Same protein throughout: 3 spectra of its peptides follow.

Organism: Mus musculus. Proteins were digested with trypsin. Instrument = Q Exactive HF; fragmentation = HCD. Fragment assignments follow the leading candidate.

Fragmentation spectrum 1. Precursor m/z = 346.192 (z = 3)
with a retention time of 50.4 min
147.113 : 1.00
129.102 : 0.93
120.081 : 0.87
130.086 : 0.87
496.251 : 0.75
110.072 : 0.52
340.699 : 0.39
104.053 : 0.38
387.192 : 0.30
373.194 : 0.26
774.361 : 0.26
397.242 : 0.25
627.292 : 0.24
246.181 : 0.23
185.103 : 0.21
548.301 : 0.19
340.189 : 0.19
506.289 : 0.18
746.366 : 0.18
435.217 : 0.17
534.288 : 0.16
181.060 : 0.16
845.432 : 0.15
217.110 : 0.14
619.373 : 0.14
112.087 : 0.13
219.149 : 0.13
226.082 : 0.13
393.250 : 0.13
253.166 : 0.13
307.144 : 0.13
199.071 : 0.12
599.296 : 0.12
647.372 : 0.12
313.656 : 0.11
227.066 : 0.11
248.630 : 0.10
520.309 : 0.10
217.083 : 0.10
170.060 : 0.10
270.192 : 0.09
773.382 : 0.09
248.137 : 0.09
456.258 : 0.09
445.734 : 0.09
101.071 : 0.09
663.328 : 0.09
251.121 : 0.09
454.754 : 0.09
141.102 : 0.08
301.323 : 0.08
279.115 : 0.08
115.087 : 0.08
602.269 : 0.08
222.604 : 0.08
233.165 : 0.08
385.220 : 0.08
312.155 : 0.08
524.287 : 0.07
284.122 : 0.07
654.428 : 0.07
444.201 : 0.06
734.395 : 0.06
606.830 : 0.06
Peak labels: y1 (147.113); y2 (246.181); y3 (393.250); y4 (524.287); y5(2+) (340.699); y6(2+) (397.242); y7(2+) (454.754); b7(2+) (445.734); y1-H2O (129.102); y1-NH3 (130.086); b2-H2O (226.082); b2-NH3 (227.066); b4-NH3 (496.251); b4-H2O(2+) (248.137); b4-NH3(2+) (248.630); b5-NH3 (627.292); b5-H2O(2+) (313.656); b6-H2O (773.382); b6-NH3 (774.361); b6-H2O(2+) (387.192); a1 (101.071); parent-H2O(3+) (340.189); internal MF-CO (251.121); internal IR (270.192); internal MF (279.115); internal DIR (385.220); internal RMF (435.217); internal RMFV (534.288); internal IRMF (548.301); immonium M (104.053); immonium R-NH3 (112.087); immonium F (120.081)
Match: QDIRMFVK 0.99

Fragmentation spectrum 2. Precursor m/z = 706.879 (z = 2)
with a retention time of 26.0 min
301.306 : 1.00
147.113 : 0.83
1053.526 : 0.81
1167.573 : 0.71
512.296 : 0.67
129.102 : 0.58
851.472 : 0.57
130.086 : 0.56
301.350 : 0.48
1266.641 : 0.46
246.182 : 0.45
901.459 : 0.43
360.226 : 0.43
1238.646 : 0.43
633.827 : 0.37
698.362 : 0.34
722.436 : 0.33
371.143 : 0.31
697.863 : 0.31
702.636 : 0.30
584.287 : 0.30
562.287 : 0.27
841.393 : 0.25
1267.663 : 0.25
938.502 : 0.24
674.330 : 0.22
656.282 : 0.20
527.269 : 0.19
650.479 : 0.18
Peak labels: y1 (147.113); y2 (246.182); y3 (360.226); y5 (562.287); y8 (901.459); b5 (512.296); b7 (722.436); b8 (851.472); b9 (938.502); b10 (1053.526); b10(2+) (527.269); b11 (1167.573); b11(2+) (584.287); b12 (1266.641); b12(2+) (633.827); y1-H2O (129.102); y1-NH3 (130.086); a12 (1238.646); parent-H2O(2+) (697.863); parent-NH3(2+) (698.362)
Match: VRAGQPLESDNVK 0.99

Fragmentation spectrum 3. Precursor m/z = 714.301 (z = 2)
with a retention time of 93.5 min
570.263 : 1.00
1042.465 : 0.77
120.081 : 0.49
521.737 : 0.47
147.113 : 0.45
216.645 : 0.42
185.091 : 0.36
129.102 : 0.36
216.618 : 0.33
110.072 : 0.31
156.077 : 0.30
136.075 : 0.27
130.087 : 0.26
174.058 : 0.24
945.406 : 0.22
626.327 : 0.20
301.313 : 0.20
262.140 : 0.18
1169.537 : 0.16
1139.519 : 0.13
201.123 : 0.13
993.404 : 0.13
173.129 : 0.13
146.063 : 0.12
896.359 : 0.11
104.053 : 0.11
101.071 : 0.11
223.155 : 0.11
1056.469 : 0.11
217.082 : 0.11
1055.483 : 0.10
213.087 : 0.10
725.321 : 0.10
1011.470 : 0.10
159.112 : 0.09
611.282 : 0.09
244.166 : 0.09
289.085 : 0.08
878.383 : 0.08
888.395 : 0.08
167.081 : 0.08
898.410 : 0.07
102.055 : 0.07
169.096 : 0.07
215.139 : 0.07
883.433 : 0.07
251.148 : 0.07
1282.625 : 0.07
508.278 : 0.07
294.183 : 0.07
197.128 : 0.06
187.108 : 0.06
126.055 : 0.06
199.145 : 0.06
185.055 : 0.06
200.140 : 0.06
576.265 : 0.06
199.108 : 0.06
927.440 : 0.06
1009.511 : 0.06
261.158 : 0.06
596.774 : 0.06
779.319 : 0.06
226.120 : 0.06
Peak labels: y1 (147.113); y2 (262.140); y4 (508.278); y5 (611.282); y6 (725.321); y7 (888.395); y8 (945.406); y9 (1042.465); y9(2+) (521.737); y10 (1139.519); y10(2+) (570.263); b1 (174.058); b2 (289.085); y1-H2O (129.102); y1-NH3 (130.087); a1 (146.063); internal DP-CO (185.091); internal DP (213.087); immonium M (104.053); immonium F (120.081); immonium Y (136.075)
Match: [+42.0106]-MDPPGYNCFVDK 0.99

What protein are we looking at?
TBC1 domain family member 24 (Tbc1d24, Q3UUG6).

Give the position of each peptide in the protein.
MDPPGYNCFVDK (1-12), VRAGQPLESDNVK (254-266), QDIRMFVK (267-274).

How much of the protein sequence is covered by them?
Coverage 6% (33/561 residues).